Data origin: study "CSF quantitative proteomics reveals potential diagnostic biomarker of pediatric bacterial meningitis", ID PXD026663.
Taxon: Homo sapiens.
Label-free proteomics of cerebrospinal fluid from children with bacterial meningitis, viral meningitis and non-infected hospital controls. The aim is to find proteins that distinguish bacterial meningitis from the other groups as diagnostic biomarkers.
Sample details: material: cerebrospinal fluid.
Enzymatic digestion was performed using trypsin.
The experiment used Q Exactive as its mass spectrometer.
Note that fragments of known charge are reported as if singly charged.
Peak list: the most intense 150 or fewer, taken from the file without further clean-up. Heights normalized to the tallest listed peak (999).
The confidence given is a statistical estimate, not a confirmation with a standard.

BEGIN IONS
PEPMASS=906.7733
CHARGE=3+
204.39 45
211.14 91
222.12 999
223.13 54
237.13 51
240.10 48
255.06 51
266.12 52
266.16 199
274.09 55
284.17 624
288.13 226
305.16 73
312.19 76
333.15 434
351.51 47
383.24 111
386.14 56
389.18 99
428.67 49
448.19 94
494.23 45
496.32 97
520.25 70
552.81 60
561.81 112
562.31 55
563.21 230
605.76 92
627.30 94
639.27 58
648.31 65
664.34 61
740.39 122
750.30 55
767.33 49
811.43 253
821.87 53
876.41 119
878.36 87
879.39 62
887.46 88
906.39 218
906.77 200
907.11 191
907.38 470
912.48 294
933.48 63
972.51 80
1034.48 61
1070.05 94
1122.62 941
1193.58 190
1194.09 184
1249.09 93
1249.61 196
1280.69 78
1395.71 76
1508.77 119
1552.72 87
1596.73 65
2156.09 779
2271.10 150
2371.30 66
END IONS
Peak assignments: 1122.62 y10+; 2156.09 y20+; 284.17 y2+; 333.15 b2+; 912.48 y8+; 811.43 y7+; 563.21 b4+; 906.77 prec+++; 266.16 y2-H2O+; 907.11 prec+++ M+1; 1193.58 y22++; 1194.09 y22++ M+1; 2271.10 y21+; 740.39 y6+; 1508.77 y14+; 561.81 y10++; 383.24 y3+; 496.32 y4+; 448.19 b3+; 627.30 internal PLTAED; 1070.05 y20-NH3++; 1249.09 y23-NH3++; 605.76 b10++; 211.14 internal PL; 887.46 y16++; 972.51 y18++; 1280.69 y12+; 312.19 internal TPL; 1395.71 y13+; 305.16 a2+; 520.25 internal PDGLH; 648.31 internal PDGLHQ; 552.81 y10-H2O++; 266.12 internal HQ; 237.13 internal VH; 494.23 internal HQLD
Match: [Carbamidomethyl]-FQDDPDGLHQLDGTPLTAEDIVHK, likely